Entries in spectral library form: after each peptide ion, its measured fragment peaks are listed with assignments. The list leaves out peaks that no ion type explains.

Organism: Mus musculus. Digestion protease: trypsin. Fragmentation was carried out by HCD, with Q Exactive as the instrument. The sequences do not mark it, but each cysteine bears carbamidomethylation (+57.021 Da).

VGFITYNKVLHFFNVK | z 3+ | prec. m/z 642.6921
```
136.075 [679] <immonium Y>
147.113 [219] <y1>
157.097 [256] <b2>
177.102 [228] <GF-CO internal>
205.097 [203] <GF internal>
213.159 [59] <VL internal>
233.164 [399] <FI-CO internal>
237.123 [106] <TY-CO internal>
243.146 [86] <NK internal>
261.159 [88] <FI internal>
265.118 [81] <TY internal>
304.166 [526] <b3>
318.182 [61] <GFI internal>
350.217 [58] <VLH internal>
360.225 [115] <y3>
396.214 [98] <y6++>
507.291 [117] <y4>
623.358 [106] <y10++>
654.361 [252] <y5>
704.888 [254] <y11++>
755.412 [1000] <y12++>
791.417 [464] <y6>
811.948 [331] <y13++>
904.499 [458] <y7>
914.006 [298] <y15++>
1003.564 [386] <y8>
1131.664 [109] <y9>
1245.710 [76] <y10>
```
How sure: near certain